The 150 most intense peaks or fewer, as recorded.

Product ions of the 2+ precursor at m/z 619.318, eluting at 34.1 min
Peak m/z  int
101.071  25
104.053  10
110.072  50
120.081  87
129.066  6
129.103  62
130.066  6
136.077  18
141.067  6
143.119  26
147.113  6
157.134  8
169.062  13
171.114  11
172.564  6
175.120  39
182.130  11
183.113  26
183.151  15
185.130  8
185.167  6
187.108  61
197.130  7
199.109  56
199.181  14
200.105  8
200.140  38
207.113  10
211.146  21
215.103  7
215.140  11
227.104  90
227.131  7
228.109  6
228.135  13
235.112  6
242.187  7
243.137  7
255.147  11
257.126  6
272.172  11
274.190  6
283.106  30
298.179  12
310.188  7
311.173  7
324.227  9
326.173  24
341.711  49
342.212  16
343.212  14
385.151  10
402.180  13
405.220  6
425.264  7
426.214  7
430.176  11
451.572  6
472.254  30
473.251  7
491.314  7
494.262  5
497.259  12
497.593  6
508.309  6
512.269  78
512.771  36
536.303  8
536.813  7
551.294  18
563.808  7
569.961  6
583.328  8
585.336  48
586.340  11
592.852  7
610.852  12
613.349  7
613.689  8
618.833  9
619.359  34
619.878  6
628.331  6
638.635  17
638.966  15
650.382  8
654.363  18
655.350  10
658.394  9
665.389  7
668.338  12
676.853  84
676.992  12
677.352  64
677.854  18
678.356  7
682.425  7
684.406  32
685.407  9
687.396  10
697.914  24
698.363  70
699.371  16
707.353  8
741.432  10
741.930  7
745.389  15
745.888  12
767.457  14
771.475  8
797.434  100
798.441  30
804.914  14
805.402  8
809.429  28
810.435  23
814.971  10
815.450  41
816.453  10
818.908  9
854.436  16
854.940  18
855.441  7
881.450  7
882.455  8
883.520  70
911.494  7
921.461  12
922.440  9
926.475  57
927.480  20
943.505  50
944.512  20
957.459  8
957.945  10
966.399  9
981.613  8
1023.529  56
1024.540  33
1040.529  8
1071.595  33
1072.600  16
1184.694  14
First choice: DVPEVFNYVR, 0.99
Modified residues: none
Molecular formula: C57H84N14O17
Theoretical neutral mass: 1236.6139 Da
Explained intensity: 27%
Bonds covered: 7 of 9
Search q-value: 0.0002
Protein match: Fic family protein (SAMN02745219_02034, A0A1M6HL72)
Protein positions: 110-119
Stretches of unproven order: D1-V2, N7-Y8
Identified fragments: 120.081 -> Imm-F, 136.077 -> Imm-Y, 175.120 -> y1, 187.108 -> a2, 215.103 -> b2, 274.190 -> y2, 326.173 -> int. VPE, 512.269 -> y8++, 512.771 -> y8++ isotope, 551.294 -> y4, 698.363 -> y5, 699.371 -> y5 isotope, 797.434 -> y6, 798.441 -> y6 isotope, 926.475 -> y7, 927.480 -> y7 isotope, 1023.529 -> y8, 1024.540 -> y8 isotope
Likely also present: QVFSPIIKQMVIEAPR, charge 3, m/z 619.36; its peaks: 228.135 -> b2, 272.172 -> y2, 343.212 -> y3, 472.254 -> y4, 585.336 -> y5, 684.406 -> y6, 815.450 -> y7, 943.505 -> y8, 1071.595 -> y9

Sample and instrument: The biological source of the sample is Desulfofundulus sp. TPOSR. Sample details: strain: TPOSR (DSM 110707); genome: GCF_011393055.1; material: cells; treatment: lactate (20 mM) as electron donor; time: mid-exponential phase. The proteins were cleaved with trypsin. Data were collected with HCD fragmentation on Orbitrap Exploris 480.